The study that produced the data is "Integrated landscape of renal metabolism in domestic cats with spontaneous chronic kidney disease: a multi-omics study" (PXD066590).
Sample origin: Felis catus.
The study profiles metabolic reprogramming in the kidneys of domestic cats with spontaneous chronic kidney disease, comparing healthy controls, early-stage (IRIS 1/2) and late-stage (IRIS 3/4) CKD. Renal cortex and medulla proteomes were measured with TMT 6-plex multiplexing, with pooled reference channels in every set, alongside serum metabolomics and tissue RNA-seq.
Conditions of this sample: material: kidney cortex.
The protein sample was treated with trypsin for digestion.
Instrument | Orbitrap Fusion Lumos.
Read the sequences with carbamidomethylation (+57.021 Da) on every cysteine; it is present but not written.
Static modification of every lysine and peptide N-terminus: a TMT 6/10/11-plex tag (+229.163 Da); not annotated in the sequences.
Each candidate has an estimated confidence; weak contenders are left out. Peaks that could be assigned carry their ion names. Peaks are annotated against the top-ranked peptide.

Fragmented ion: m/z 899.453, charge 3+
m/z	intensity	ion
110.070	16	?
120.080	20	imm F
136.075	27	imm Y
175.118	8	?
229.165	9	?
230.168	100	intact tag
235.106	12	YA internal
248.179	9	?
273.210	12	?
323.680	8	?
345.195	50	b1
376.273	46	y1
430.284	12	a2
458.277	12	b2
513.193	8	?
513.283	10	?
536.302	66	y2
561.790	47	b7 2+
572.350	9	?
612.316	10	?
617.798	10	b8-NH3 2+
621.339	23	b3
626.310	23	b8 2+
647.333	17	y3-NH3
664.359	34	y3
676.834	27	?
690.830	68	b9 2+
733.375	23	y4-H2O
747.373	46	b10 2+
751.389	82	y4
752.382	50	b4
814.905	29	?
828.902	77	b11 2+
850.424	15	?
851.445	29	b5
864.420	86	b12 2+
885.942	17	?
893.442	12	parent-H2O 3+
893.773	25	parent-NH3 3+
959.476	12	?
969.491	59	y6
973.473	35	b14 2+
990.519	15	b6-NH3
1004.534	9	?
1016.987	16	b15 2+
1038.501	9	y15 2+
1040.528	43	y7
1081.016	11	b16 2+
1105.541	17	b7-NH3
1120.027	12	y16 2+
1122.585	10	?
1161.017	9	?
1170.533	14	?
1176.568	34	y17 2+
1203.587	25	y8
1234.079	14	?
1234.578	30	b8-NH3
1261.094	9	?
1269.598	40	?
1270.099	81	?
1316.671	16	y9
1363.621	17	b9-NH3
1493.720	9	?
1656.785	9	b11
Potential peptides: {"DLYMVRDEELYAAFSQCK": "99%"}
Chemical formula: C114[13C]8H188N26[15N]2O36S2; Matched intensity: 77%; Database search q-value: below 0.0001; Order not shown by the fragments: R6-D7, A13-F14